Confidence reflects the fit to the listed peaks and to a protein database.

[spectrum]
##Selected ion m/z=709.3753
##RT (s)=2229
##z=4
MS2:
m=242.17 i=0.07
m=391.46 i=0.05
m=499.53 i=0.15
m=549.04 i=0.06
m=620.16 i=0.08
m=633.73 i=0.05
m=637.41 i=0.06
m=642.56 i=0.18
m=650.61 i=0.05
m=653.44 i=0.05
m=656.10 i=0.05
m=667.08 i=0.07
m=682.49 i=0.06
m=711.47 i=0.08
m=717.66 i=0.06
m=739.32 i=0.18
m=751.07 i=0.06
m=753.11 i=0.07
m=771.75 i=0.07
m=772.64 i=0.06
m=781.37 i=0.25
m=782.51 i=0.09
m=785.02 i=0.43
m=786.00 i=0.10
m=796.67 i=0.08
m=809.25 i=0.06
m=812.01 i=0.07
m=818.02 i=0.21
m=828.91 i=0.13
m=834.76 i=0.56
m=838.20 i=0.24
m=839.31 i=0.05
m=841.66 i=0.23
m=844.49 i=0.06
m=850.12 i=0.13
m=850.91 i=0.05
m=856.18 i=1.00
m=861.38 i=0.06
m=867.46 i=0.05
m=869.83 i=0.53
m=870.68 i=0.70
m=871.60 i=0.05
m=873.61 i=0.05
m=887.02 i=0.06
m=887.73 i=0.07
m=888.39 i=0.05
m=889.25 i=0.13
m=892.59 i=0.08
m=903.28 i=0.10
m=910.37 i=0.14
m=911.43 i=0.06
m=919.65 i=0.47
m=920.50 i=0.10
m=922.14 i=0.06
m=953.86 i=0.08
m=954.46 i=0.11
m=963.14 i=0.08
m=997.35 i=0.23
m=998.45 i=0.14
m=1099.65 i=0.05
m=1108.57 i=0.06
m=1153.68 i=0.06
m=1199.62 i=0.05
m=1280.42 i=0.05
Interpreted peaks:
- 637.41: y5+
- 781.37: y7+ +GS
- 910.37: y8+ +E
- 997.35: y9+ +S
- 499.53: y9++
- 1153.68: y11+ +GV
- 633.73: y12++ +L
- 739.32: y20+++
- 818.02: y22+++ +HV
- 856.18: y23+++ +N
- 620.16: b5+
- 711.47: b12++
- 785.02: b13++ +F
- 841.66: b14++ +L
- 919.65: b16++ +GV
- 963.14: b17++ +S
- 642.56: b17+++
- 242.17: a2+
- 869.83: b15++ or y16++
- 954.46: b17-NH3++ or b17-H2O++
- 782.51: y7+ M+1
- 911.43: y8+ M+1
- 998.45: y9+ M+1
Sequences that fit: {"(cam)-LVNHVSSM(ox)RPNIFLGVSEGSAQYKK": 0.40, "LVNH(cam)VSSM(ox)RPNIFLGVSEGSAQYKK": 0.30, "something else": 0.30}
Positional isomers that this scan does not fully resolve.

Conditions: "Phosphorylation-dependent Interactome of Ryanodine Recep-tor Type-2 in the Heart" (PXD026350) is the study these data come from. In terms of species, the sample is from Mus musculus. Conditions of this sample: material: heart ventricle lysate. Cleavage enzyme: trypsin. Measured on LTQ Orbitrap Discovery (CID). Fragment m/z values are accurate only to about 0.5.